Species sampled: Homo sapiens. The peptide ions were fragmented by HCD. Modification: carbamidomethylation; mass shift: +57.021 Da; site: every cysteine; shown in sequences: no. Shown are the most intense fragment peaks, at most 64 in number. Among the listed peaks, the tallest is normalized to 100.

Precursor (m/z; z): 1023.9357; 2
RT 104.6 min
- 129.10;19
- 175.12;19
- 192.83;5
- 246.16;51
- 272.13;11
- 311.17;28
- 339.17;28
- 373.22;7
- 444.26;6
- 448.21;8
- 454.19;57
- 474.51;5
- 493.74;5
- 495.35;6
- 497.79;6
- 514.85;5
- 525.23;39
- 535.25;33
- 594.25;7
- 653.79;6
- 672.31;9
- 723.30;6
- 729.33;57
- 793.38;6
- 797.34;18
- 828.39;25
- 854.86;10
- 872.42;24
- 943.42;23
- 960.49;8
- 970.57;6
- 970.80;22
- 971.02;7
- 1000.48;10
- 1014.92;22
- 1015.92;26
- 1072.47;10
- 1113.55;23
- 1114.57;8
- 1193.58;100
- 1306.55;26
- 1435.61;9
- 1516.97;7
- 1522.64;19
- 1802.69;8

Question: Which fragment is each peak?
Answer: 175.12: y1 | 246.16: y2 | 272.13: internal-GVD | 311.17: a4 | 339.17: b4 | 448.21: y4 | 454.19: b5 | 525.23: b6 | 535.25: y5 | 594.25: b7-H2O | 653.79: y12(2+) | 672.31: y6 | 723.30: b8-H2O | 729.33: y7 | 797.34: y15(2+) | 828.39: y8 | 854.86: y16(2+) | 943.42: y9 | 1014.92: parent-H2O(2+) | 1072.47: y10 | 1435.61: y13 | 1522.64: y14

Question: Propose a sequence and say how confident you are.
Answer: [-17.0265]-QAGVDASESFEDVGHSSDAR
Estimated confidence: near certain, 99%
Other candidates: n/a

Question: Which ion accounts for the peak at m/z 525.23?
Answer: At m/z 525.23: b6, corresponding to the first 6 residues (QAGVDA), charge 1+.

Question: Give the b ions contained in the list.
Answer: b4, b5 and b6.